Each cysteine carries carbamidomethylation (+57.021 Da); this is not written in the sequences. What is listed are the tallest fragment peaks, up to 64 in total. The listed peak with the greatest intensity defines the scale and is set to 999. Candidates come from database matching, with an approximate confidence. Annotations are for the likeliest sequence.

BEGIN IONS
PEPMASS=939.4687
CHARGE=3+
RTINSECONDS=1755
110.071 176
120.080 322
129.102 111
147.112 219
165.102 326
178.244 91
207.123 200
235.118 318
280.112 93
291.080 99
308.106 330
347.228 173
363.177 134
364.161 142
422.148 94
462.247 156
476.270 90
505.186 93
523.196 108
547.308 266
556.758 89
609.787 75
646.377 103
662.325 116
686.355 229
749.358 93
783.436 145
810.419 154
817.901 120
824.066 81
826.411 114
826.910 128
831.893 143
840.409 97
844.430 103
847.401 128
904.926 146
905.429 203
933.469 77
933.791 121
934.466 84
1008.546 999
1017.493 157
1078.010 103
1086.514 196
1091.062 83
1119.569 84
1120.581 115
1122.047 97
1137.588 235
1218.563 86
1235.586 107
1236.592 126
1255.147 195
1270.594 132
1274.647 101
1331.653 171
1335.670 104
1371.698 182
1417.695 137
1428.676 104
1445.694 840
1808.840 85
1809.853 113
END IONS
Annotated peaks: {"immonium H": 110.071, "immonium F": 120.080, "y_1-H2O": 129.102, "y_1": 147.112, "PH-CO internal": 207.123, "PH internal": 235.118, "a_2": 280.112, "b_2": 308.106, "y_3": 347.228, "PQH internal": 363.177, "PHE internal": 364.161, "b_3": 422.148, "LNPH internal": 462.247, "y_4": 476.270, "b_4-H2O": 505.186, "b_4": 523.196, "y_5": 547.308, "b_11++": 609.787, "y_6": 646.377, "PQHVAE internal": 662.325, "y_12++": 686.355, "y_7": 783.436, "b_15-NH3++": 831.893, "b_15++": 840.409, "b_16++": 904.926, "b_16++ iso1": 905.429, "p-H2O+++": 933.469, "p-NH3+++": 933.791, "y_9": 1008.546, "y_20++": 1091.062, "y_10-H2O": 1119.569, "y_10-H2O iso1": 1120.581, "y_10": 1137.588, "b_11": 1218.563, "b_22++": 1235.586, "y_23++": 1255.147, "b_23-NH3++": 1270.594, "y_11": 1274.647, "b_12": 1331.653, "y_12": 1371.698, "a_13": 1417.695, "b_13-NH3": 1428.676, "b_13": 1445.694, "b_16": 1808.840, "b_16 iso1": 1809.853}
First choice: FCNTLSGRPNALNPHEPQHVAESIK
How sure: 99%
Modifications: only the fixed ones; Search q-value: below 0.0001; Protein match: Lipoyl synthase (lipA, A0A2M8TQ23); Organism: Prevotella intermedia; Measured neutral mass: 2815.384 Da; Order not fixed by the main ion series: F1-C2, S6-A11, P17-Q18, S23-I24

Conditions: Species: Prevotella intermedia ATCC 25611 = DSM 20706. Sample conditions: strain: ATCC 25611; medium: brain-heart infusion and tryptic soy broth with hemin, vitamin K and cysteine; time: 24 h growth. Proteins were subjected to digestion with trypsin. MS instrument: Orbitrap Fusion Lumos.